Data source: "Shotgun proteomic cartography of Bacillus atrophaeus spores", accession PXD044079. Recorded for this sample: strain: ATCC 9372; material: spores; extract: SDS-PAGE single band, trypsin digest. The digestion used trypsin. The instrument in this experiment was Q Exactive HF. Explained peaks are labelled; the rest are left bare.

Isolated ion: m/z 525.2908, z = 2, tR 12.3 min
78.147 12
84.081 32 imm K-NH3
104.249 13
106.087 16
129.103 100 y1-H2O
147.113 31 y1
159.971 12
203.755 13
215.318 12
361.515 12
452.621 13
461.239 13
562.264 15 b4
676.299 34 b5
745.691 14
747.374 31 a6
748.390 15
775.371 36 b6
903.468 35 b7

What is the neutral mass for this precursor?
Neutral mass = 2 × (m/z − 1.00728) = 1048.567 Da.

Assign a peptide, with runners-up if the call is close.
RFEENVKK (98%)

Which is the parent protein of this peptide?
Cytidylate kinase (cmk, A0ABM5LY80), residues 157 to 164.